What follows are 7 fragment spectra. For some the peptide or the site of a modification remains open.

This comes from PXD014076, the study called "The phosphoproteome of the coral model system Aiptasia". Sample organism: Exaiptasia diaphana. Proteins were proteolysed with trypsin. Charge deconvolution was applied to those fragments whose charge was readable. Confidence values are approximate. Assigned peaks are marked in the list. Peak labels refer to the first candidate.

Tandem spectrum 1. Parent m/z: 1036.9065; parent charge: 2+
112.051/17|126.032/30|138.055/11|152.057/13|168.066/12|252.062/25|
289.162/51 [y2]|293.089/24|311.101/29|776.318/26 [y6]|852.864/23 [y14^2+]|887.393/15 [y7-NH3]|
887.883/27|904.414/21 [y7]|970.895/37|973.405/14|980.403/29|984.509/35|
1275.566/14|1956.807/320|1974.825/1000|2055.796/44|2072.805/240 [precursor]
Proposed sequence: NSS[Phospho]GEDQEIEKEENDNR (prob. 50%); alternatively NS[Phospho]SGEDQEIEKEENDNR (prob. 35%)
The site of the modification is ambiguous.
Species: Exaiptasia diaphana

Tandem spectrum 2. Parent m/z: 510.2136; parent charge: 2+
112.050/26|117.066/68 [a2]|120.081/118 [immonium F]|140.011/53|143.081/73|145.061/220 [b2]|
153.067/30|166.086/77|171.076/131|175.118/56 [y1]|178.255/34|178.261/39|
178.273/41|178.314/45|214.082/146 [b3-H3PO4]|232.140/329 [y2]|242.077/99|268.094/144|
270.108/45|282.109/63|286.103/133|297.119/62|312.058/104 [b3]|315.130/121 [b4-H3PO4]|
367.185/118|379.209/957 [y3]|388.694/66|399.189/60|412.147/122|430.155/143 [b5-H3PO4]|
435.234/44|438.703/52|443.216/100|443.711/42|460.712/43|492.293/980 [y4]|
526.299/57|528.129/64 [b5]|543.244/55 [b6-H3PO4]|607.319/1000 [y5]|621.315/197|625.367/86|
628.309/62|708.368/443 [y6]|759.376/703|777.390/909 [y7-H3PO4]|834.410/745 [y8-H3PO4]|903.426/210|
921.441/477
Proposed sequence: SGS[Phospho]TDIFGR (prob. 98%)
Theoretical neutral mass: 1018.4121 Da | Share of listed intensity explained: 65% | Bond coverage: 7 of 8 | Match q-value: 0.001 | Species: Exaiptasia diaphana | Order not fixed by the main ion series: S1-G2

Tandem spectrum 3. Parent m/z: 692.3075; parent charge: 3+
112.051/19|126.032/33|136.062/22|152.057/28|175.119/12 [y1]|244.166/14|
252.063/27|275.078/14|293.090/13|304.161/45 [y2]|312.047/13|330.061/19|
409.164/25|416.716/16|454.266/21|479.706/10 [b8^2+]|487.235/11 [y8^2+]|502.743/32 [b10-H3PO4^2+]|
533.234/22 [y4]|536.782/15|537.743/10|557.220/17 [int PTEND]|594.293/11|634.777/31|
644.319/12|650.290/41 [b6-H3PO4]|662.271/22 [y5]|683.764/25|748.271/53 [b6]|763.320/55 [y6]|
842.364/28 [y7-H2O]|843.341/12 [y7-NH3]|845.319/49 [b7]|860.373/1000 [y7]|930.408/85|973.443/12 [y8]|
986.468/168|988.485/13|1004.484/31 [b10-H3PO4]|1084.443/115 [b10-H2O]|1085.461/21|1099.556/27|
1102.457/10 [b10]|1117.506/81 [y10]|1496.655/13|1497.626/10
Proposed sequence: IS[Phospho]DHTNPLGSLPTENDER (prob. 60%); alternatively ISDHT[Phospho]NPLGSLPTENDER (prob. 40%)
The site of the modification is ambiguous.
Species: Exaiptasia diaphana

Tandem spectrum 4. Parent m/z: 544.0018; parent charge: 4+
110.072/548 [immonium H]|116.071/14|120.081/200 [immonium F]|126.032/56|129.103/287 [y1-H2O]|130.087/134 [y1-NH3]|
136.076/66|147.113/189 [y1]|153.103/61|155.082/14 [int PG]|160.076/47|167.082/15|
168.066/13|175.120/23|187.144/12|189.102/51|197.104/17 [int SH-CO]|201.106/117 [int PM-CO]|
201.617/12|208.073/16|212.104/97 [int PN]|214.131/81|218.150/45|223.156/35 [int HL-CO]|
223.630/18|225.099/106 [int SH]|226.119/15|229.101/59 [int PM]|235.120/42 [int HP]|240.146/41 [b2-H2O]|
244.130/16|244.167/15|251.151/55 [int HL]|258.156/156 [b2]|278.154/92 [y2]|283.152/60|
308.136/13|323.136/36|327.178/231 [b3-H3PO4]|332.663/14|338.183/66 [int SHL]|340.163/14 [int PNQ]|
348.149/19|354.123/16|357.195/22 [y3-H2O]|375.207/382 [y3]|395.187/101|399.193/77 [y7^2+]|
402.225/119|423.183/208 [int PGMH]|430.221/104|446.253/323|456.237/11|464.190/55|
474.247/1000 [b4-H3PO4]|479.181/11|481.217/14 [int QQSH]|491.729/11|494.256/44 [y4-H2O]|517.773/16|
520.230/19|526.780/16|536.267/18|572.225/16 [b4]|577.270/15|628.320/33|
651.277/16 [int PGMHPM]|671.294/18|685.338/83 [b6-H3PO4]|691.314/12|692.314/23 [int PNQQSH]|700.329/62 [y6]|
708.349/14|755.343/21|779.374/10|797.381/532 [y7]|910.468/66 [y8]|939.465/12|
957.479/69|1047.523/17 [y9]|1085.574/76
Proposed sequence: RTS[Phospho]FPNQQSHLPGMHPMK (prob. 90%); alternatively RT[Phospho]SFPNQQSHLPGMHPMK (prob. 5%)
The site of the modification is ambiguous.
Theoretical neutral mass: 2171.9758 Da | Share of listed intensity explained: 74% | Bond coverage: 9 of 17 | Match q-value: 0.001 | Species: Exaiptasia diaphana | Order not fixed by the main ion series: R1-T2, S3-F4, P5-S9, G13-H15

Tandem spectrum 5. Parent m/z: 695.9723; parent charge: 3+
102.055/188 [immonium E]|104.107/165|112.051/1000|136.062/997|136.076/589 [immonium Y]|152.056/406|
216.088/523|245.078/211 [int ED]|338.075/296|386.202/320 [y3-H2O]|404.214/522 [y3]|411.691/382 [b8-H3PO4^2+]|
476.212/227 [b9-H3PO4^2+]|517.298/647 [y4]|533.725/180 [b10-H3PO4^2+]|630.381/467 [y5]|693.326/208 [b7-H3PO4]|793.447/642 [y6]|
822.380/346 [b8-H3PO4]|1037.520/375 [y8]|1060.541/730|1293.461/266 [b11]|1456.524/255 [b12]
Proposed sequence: [Gln->pyro-Glu]-QRT[Phospho]PSTGEEDEYLIEQK (prob. 50%); alternatively [Gln->pyro-Glu]-QRTPS[Phospho]TGEEDEYLIEQK (prob. 35%); alternatively [Gln->pyro-Glu]-QRTPST[Phospho]GEEDEYLIEQK (prob. 10%)
The site of the modification is ambiguous.
Species: Exaiptasia diaphana

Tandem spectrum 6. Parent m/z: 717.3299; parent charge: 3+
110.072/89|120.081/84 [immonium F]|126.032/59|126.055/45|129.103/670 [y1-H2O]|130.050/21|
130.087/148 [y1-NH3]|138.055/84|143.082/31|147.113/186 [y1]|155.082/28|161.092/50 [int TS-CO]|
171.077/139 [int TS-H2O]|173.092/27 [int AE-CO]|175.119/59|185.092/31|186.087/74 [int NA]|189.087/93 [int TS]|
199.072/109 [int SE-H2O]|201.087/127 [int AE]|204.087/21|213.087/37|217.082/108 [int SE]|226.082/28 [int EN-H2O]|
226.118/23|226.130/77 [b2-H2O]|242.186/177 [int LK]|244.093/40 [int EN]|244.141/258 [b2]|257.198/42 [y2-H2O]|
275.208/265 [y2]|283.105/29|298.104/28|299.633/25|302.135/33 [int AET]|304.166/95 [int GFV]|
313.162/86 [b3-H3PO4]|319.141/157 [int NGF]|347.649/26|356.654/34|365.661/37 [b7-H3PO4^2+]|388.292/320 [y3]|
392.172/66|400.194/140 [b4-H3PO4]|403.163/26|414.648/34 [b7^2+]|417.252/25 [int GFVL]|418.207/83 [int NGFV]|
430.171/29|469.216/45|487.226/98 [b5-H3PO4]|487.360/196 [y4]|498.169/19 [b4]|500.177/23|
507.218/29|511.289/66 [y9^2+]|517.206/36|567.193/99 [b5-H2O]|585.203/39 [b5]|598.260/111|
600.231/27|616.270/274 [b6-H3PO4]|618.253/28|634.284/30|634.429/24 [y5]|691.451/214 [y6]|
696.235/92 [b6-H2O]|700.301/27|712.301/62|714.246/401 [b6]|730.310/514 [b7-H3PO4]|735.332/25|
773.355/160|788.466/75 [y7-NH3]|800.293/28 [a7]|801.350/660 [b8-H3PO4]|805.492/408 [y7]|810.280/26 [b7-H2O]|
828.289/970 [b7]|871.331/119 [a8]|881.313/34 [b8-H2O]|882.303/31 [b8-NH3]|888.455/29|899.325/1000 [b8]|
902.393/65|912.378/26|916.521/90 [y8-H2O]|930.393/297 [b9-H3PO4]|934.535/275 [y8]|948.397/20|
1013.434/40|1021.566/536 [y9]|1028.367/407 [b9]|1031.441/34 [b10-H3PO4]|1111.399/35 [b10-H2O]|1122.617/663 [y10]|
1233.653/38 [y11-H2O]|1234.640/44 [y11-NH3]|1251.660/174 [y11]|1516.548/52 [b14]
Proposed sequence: RSS[Phospho]SSENAETSENGFVLKK (prob. 55%); alternatively RS[Phospho]SSSENAETSENGFVLKK (prob. 15%); alternatively RSSS[Phospho]SENAETSENGFVLKK (prob. 15%); alternatively RSSSS[Phospho]ENAETSENGFVLKK (prob. 5%)
The site of the modification is ambiguous.
Species: Exaiptasia diaphana

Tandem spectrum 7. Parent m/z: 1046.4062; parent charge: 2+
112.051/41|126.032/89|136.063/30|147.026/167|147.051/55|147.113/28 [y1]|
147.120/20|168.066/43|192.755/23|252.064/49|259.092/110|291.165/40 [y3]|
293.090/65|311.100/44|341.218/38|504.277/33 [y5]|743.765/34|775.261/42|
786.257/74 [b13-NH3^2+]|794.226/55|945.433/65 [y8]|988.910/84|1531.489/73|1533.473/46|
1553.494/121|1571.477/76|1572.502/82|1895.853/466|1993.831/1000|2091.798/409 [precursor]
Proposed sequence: RGS[Phospho]DDS[Phospho]INAAYYDNVGSK (prob. 50%)